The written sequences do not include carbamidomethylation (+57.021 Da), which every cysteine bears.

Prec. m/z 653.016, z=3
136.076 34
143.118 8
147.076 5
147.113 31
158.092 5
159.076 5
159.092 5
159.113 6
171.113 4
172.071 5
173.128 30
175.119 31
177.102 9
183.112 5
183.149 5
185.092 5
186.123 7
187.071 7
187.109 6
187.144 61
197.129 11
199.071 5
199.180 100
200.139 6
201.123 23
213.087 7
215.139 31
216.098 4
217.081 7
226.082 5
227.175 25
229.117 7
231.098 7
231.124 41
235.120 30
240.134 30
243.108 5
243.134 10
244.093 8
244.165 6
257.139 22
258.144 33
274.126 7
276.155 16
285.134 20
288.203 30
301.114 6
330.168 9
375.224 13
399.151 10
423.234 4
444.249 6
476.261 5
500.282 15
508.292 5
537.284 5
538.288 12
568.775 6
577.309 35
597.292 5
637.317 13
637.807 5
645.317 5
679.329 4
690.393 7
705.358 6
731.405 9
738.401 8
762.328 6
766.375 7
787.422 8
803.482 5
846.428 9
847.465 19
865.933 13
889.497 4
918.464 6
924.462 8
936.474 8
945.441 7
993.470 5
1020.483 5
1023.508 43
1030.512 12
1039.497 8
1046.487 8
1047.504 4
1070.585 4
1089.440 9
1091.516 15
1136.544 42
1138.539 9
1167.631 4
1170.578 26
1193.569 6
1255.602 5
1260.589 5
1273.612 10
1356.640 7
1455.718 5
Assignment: IITVEKHPDADSLYVEK
How sure: 99%
Calculated mass: 1956.0204 Da | Bonds covered: 10 of 16 | Source protein: Tyrosine--tRNA ligase, cytoplasmic (YARS1, P54577) | Precursor neutral mass: 1956.026 Da
Fragment assignments:
  136.076 imm Y
  147.113 y1
  199.180 a2
  227.175 b2
  258.144 y2-H2O
  276.155 y2
  330.168 internal-TVE
  375.224 y3
  399.151 internal-PDAD
  538.288 y4
  568.775 y10^2+
  645.317 b12-NH3^2+
  738.401 y6
  803.482 b7-H2O
  865.933 y15^2+
  924.462 y8
  1039.497 y9
  1136.544 y10
  1255.602 y11-H2O
  1273.612 y11

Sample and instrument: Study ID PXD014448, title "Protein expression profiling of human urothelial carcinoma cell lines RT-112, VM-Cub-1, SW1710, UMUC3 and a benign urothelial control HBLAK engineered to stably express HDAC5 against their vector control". Sample: Homo sapiens. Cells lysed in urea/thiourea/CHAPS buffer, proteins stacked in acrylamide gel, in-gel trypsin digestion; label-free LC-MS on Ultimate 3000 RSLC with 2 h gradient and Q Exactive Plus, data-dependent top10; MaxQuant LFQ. Conditions of this sample: strain: UM-UC-3; material: cultured cells; genotype: empty vector control; health: urothelial carcinoma; medium: DMEM GlutaMAX with 10% fetal calf serum. Proteins were subjected to digestion with trypsin. The fragmentation method was HCD.